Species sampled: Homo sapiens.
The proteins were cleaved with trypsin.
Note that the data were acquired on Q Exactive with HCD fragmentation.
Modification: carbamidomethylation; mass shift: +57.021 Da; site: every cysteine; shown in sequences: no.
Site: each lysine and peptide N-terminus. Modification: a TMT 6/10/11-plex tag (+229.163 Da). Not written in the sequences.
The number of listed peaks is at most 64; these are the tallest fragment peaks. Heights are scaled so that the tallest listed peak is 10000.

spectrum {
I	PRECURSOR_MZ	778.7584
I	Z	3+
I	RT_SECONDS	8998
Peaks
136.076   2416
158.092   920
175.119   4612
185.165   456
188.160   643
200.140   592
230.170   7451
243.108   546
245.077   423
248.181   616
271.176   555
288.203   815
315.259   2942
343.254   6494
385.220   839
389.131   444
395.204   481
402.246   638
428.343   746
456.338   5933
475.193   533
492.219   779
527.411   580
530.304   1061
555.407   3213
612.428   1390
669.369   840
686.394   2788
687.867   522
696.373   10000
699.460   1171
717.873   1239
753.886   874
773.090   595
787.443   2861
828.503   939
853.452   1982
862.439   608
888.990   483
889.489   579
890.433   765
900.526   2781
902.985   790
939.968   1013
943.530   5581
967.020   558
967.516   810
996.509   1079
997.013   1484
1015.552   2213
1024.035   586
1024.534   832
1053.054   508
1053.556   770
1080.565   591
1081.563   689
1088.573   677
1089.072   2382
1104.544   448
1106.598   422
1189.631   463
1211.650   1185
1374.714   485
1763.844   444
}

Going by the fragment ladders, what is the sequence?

The precursor ion at m/z 778.7584 carries charge 3+, so its neutral mass is 2333.253 Da.

y ions read from the C-terminal end; the starting point is water plus a proton (19.018):
y1 175.119: +156.101 = R
y2 288.203: +113.084 = L/I
y3 402.246: +114.043 = N
y4 530.304: +128.058 = Q
y? 686.394: +156.090 = a gap (could be R, or G + V, in either order)
y? 787.443: +101.049 = T
y? 900.526: +113.083 = L/I
y? 1015.552: +115.026 = D
From the final y ion to the whole peptide (MH+): 1318.71 = unidentified residues

b ions, from the N-terminus, starting at a proton (1.007):
b1 343.254: +342.247 = L/I with the terminal +229.16
b2 456.338: +113.084 = L/I
b3 555.407: +99.069 = V
b4 612.428: +57.021 = G
b5 699.460: +87.032 = S
b6 828.503: +129.043 = E
b7 943.530: +115.027 = D
b8 1106.598: +163.068 = Y

b 1106.598 plus y 1015.552 differs from the neutral mass plus two protons by 213.12 = a gap (could be G + R, or N + V, in either order)

Sequence with mass gaps: LLVGSEDY(213.12 Da)DLT(156.090 Da)QNLR. Read L as L or I.

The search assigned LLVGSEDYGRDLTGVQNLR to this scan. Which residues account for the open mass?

- GR: calculated 213.123, observed 213.12
- GV: calculated 156.090, observed 156.090
Peptide mass: 2333.254 Da (calculated).

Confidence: 99%
Peak annotations: 696.373 -> y12++ | 230.170 -> cleaved tag | 343.254 -> b1 | 456.338 -> b2 | 943.530 -> b7 | 175.119 -> y1 | 555.407 -> b3 | 315.259 -> a1 | 787.443 -> y7 | 686.394 -> y6 | 900.526 -> y8 | 136.076 -> imm Y | 1015.552 -> y9 | 853.452 -> b14++ | 997.013 -> y18++ iso1 | 612.428 -> b4 | 717.873 -> b11++ | 1211.650 -> y11-NH3 | 699.460 -> b5 | 996.509 -> y18++ | 530.304 -> y4 | 939.968 -> y17++ | 828.503 -> b6 | 158.092 -> y1-NH3 | 753.886 -> y13++ | 669.369 -> y6-NH3 | 385.220 -> y3-NH3 | 1024.534 -> b17++ iso1 | 288.203 -> y2 | 967.516 -> b16++ iso1 | 902.985 -> b15++ | 492.219 -> DYGR internal | 890.433 -> y16++ | 428.343 -> a2 | 1088.573 -> b8-H2O | 402.246 -> y3 | 773.090 -> precursor-NH3+++ | 1024.035 -> b17++ | 527.411 -> a3 | 967.020 -> b16++ | 271.176 -> y2-NH3 | 243.108 -> QN internal | 687.867 -> y12-NH3++ | 1374.714 -> y12-NH3 | 389.131 -> GSED internal | 245.077 -> ED internal | 1106.598 -> b8